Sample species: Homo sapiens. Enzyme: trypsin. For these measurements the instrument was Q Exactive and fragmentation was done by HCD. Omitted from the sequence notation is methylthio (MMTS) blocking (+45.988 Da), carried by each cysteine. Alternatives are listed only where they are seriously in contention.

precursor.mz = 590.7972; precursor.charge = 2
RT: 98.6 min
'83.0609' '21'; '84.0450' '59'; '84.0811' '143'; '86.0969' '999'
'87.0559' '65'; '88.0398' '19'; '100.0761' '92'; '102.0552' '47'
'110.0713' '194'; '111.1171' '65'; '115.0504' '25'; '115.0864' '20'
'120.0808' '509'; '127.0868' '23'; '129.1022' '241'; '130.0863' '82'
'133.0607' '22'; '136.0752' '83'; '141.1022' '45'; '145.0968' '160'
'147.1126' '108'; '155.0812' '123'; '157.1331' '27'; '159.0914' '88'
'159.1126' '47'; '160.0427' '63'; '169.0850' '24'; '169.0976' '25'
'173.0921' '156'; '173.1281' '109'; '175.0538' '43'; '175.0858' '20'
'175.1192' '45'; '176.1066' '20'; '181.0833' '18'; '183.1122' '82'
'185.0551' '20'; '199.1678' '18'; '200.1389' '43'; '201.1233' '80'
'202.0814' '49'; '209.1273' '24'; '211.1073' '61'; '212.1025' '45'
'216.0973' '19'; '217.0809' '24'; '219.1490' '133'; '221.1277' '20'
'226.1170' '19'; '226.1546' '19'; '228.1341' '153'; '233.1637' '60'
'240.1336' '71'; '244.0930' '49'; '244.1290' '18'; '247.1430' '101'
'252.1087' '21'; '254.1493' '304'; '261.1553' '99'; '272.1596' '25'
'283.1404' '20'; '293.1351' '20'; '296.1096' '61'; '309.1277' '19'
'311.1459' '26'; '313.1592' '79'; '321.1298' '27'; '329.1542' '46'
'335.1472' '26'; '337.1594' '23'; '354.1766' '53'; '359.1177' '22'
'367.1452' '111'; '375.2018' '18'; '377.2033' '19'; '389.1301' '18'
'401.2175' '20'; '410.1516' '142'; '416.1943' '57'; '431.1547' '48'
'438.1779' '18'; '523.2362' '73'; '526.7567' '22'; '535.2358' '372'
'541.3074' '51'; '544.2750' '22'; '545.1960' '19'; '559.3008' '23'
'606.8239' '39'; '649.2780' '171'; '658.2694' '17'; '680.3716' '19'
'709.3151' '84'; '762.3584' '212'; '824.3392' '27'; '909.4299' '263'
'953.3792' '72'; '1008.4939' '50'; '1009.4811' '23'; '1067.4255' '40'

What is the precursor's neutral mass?
The neutral mass is 1179.580 Da, from (m/z − 1.00728) × 2.

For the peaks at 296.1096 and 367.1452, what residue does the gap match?
A gap of 71.0356 fits alanine (A), residue mass 71.0371.

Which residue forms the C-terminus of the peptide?
Lysine [K].

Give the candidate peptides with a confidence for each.
ATVFLNPAACK [very strong]

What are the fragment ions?
y1 at 147.11 | y2 at 296.11 | y3 at 367.15 | y4 at 438.18 | y5 at 535.24 | y6 at 649.28 | y7 at 762.36 | y8 at 909.43 | y9 at 1008.49 | b2 at 173.09 | b3 at 272.16 | y1-H2O at 129.10 | y1-NH3 at 130.09 | b2-H2O at 155.08 | b3-H2O at 254.15 | b4-H2O at 401.22 | a2 at 145.10 | internal-PA-CO at 141.10 | internal-PA at 169.10 | internal-TV-CO at 173.13 | internal-TV-H2O at 183.11 | internal-TV at 201.12 | internal-NP at 212.10 | internal-VF-CO at 219.15 | internal-PAA at 240.13 | internal-VF at 247.14 | internal-NPA at 283.14 | internal-NPAA at 354.18 | internal-FLN at 375.20 | internal-PAAC at 389.13 | imm. K-NH3 at 84.08 | imm. L/I at 86.10 | imm. N at 87.06 | imm. F at 120.08
Probably mixed in: INEDWLCNK (2+, m/z 590.76): b2 at 228.13 | y2 at 261.16 | y3 at 410.15 | y4 at 523.24 | y5 at 709.32 | y6 at 824.34 | y7 at 953.38 | y8 at 1067.43